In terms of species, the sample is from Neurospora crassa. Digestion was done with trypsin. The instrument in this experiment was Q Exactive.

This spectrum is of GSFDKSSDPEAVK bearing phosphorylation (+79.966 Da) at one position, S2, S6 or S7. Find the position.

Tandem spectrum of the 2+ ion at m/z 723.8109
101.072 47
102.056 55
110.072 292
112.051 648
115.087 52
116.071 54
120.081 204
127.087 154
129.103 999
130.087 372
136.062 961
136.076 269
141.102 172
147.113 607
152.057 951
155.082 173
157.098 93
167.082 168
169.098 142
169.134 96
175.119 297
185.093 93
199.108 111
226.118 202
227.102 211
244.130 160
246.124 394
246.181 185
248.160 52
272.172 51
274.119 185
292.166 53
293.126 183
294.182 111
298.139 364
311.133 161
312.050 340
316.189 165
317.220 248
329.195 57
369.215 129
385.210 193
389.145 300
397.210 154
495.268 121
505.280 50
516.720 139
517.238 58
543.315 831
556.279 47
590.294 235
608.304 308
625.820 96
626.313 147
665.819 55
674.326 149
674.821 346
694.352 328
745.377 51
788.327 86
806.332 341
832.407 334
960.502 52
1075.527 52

The modification resides on S2; written in full, GS[Phospho]FDKSSDPEAVK. S2 accounts for y8 at 832.407, y9 at 960.502 and y10 at 1075.527, which S6 cannot do. Agreement with y8 at 832.407, y9 at 960.502 and y10 at 1075.527 is found for S2 but not for S7.

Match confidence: confident, 99%
Peak annotations:
102.06  E immonium
120.08  F immonium
129.10  y1-H2O
130.09  y1-NH3
147.11  y1
246.18  y2
274.12  b3-H3PO4
298.14  internal PEA
317.22  y3
389.15  b4-H3PO4
397.21  internal PEAV
516.72  b10-H3PO4(2+)
517.24  b5-H3PO4
543.32  y5
674.82  precursor-H3PO4(2+)
745.38  y7
806.33  b8-H3PO4
832.41  y8
960.50  y9
1075.53  y10